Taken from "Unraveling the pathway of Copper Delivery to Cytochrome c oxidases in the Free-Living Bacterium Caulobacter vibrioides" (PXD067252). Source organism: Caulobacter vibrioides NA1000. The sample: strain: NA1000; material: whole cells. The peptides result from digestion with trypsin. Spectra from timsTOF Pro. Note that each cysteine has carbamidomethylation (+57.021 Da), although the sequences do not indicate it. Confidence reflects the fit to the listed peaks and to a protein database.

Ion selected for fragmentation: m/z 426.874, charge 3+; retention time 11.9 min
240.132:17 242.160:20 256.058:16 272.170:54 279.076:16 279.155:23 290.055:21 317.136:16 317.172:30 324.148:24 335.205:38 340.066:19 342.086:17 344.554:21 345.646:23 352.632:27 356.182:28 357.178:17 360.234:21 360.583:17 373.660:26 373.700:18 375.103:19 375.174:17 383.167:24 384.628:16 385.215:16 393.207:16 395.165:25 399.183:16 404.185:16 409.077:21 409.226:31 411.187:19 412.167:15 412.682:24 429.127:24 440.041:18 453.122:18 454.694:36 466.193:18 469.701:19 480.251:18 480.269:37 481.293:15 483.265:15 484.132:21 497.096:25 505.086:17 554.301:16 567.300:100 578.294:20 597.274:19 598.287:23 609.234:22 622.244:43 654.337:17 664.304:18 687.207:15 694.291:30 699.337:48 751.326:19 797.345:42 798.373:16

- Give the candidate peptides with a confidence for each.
  (pyro)-QKLEDDSAHPR
Reliability: 99%
Runners-up: none found

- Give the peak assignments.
  567.30 → y5
272.17 → y2
797.35 → y7
335.21 → b3-H2O
480.27 → y4
454.69 → y8-H2O^2+
409.23 → y3
694.29 → b6-H2O
597.27 → b5
664.30 → y6-H2O
240.13 → b2
399.18 → y7^2+

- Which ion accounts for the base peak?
  m/z 567.300 is y5: the last 5 residues (SAHPR), charge 1+.

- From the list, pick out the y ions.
  y2, y3, y4, y5 and y7.

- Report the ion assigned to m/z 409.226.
  The signal at m/z 409.226 is annotated y3: the last 3 residues (HPR), charge 1+.

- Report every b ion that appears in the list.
  b2 and b5.